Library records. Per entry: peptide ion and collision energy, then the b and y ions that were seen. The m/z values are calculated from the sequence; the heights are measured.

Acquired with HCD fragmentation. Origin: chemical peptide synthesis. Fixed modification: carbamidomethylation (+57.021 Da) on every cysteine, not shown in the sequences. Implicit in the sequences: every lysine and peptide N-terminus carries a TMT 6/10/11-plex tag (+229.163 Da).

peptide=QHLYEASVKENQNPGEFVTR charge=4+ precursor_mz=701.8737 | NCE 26
[304.69, 50][b3²⁺]  [386.22, 40][b4²⁺]  [403.21, 50][y7²⁺]  [450.74, 70][b5²⁺]  [486.26, 50][b6²⁺]  [495.29, 40][b2]
[505.63, 30][b9³⁺]  [522.30, 10][y4]  [529.78, 20][b7²⁺]  [586.66, 20][b11³⁺]  [608.37, 20][b3]  [629.34, 60][b12³⁺]
[667.36, 70][b13³⁺]  [708.37, 20][y6]  [757.94, 10][b9²⁺]  [805.42, 100][y7]  [824.44, 30][y12²⁺]  [879.48, 20][b11²⁺]
[917.49, 40][y14²⁺]  [919.46, 20][y8]  [943.51, 20][b12²⁺]  [953.01, 20][y15²⁺]  [1000.53, 20][b13²⁺]  [1017.53, 30][y16²⁺]
[1099.06, 20][y17²⁺]

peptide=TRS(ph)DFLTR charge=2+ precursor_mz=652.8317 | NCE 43
[175.12, 100][y1]  [276.17, 9][y2]  [331.22, 10][b1]  [385.18, 7][b4²⁺]  [389.25, 7][y3]  [487.32, 9][b2]
[536.32, 49][y4]  [651.35, 4][y5]

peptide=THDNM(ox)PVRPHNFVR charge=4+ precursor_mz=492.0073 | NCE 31
[175.12, 15][y1]  [234.64, 12][b2²⁺]  [274.19, 1][y2]  [292.16, 25][b3²⁺]  [331.22, 4][b1]  [349.18, 52][b4²⁺]
[374.55, 8][y9³⁺]  [385.21, 3][y6²⁺]  [399.54, 2][b8³⁺]  [421.26, 3][y3]  [422.69, 17][b5²⁺]  [423.56, 2][y10³⁺]
[461.58, 2][y11³⁺]  [463.26, 3][y7²⁺]  [468.28, 10][b2]  [477.58, 2][b10³⁺]  [512.79, 5][y8²⁺]  [515.59, 3][b11³⁺]
[535.30, 6][y4]  [561.32, 100][y9²⁺]  [564.61, 2][b12³⁺]  [583.30, 11][b3]  [634.84, 8][y10²⁺]  [691.86, 6][y11²⁺]
[697.35, 7][b4]  [715.86, 3][b10²⁺]  [749.37, 4][y12²⁺]  [769.41, 7][y6]

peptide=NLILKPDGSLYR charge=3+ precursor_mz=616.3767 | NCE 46
[175.12, 69][y1]  [338.18, 8][y2]  [344.21, 73][b1]  [451.27, 4][y3]  [457.30, 70][b2]  [520.87, 19][b5²⁺]
[538.30, 3][y4]  [569.39, 3][b6²⁺]  [570.38, 48][b3]  [595.32, 100][y5]  [626.91, 13][b7²⁺]  [655.42, 5][b8²⁺]
[683.47, 25][b4]  [698.93, 5][b9²⁺]  [710.35, 4][y6]  [807.40, 27][y7]  [1164.66, 2][y8]  [1277.74, 3][y9]

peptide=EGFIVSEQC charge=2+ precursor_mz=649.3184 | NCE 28
[179.05, 70][y1]  [307.11, 32][y2]  [359.21, 5][b1]  [523.18, 7][y4]  [563.30, 28][b3]  [676.39, 88][b4]
[775.46, 100][b5]  [862.49, 40][b6]  [991.53, 61][b7]  [1119.59, 39][b8]

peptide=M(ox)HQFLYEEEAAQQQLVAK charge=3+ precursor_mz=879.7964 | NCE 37
[321.67, 22][b3²⁺]  [376.28, 53][y1]  [377.21, 5][b1]  [395.20, 44][b4²⁺]  [447.31, 100][y2]  [451.74, 45][b5²⁺]
[514.26, 12][b2]  [533.27, 15][b6²⁺]  [546.38, 70][y3]  [597.79, 27][b7²⁺]  [642.32, 14][b3]  [659.47, 43][y4]
[662.32, 26][b8²⁺]  [726.84, 30][b9²⁺]  [762.36, 16][b10²⁺]  [787.52, 23][y5]  [789.39, 15][b4]  [797.87, 4][b11²⁺]
[861.90, 2][b12²⁺]  [902.48, 24][b5]  [915.58, 11][y6]  [925.93, 2][b13²⁺]  [1043.64, 6][y7]  [1065.54, 8][b6]
[1114.68, 4][y8]  [1185.72, 2][y9]  [1194.58, 4][b7]  [1323.62, 2][b8]  [1452.67, 2][b9]  [1523.70, 2][b10]

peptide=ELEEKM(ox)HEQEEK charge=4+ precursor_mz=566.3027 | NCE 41
[359.21, 14][b1]  [376.28, 41][y1]  [457.92, 2][b7³⁺]  [472.30, 15][b2]  [500.93, 4][b8³⁺]  [505.32, 42][y2]
[514.76, 5][y6²⁺]  [543.62, 2][b9³⁺]  [544.32, 100][b5²⁺]  [601.34, 23][b3]  [617.84, 26][b6²⁺]  [634.36, 44][y3]
[686.37, 3][b7²⁺]  [730.38, 15][b4]  [762.42, 31][y4]  [891.46, 14][y5]  [943.96, 2][b11²⁺]  [1028.52, 1][y6]

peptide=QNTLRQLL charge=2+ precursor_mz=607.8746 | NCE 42
[132.10, 20][y1]  [245.19, 9][y2]  [358.23, 48][b1]  [373.24, 2][y3]  [421.76, 75][b5²⁺]  [472.27, 48][b2]
[485.79, 28][b6²⁺]  [529.35, 11][y4]  [542.33, 10][b7²⁺]  [573.32, 100][b3]  [642.43, 9][y5]  [686.40, 48][b4]
[743.48, 10][y6]  [842.50, 11][b5]  [857.52, 25][y7]

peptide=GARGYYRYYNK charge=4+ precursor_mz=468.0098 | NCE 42
[257.67, 28][b3²⁺]  [286.18, 11][b4²⁺]  [287.19, 41][b1]  [351.86, 27][b7³⁺]  [358.23, 35][b2]  [367.71, 30][b5²⁺]
[376.28, 90][y1]  [449.24, 35][b6²⁺]  [486.78, 7][y5²⁺]  [490.32, 100][y2]  [498.59, 8][b10³⁺]  [527.29, 6][b7²⁺]
[528.28, 7][y10³⁺]  [568.31, 30][y6²⁺]  [649.84, 14][y7²⁺]  [653.38, 38][y3]  [678.35, 46][y8²⁺]  [690.36, 13][b9²⁺]
[747.38, 11][b10²⁺]  [816.45, 23][y4]  [897.48, 8][b6]

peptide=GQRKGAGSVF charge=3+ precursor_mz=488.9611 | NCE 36
[166.09, 100][y1]  [265.15, 14][y2]  [286.18, 8][b3²⁺]  [287.19, 4][b1]  [415.25, 5][b2]  [464.81, 2][b4²⁺]
[493.32, 1][b5²⁺]  [525.82, 3][y8²⁺]  [528.84, 1][b6²⁺]  [557.35, 12][b7²⁺]  [571.35, 7][b3]  [589.85, 1][y9²⁺]
[600.86, 38][b8²⁺]  [650.40, 14][b9²⁺]  [894.52, 2][y7]

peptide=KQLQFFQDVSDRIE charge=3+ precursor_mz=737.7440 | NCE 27
[261.14, 5][y2]  [294.22, 5][b1²⁺]  [358.25, 14][b2²⁺]  [414.79, 32][b3²⁺]  [417.25, 41][y3]  [478.82, 59][b4²⁺]
[552.35, 45][b5²⁺]  [619.30, 14][y5]  [625.89, 41][b6²⁺]  [689.92, 27][b7²⁺]  [718.37, 55][y6]  [747.43, 100][b8²⁺]
[796.96, 18][b9²⁺]  [833.40, 14][y7]  [840.48, 5][b10²⁺]  [897.99, 23][b11²⁺]  [961.46, 9][y8]  [1108.53, 9][y9]
[1255.60, 9][y10]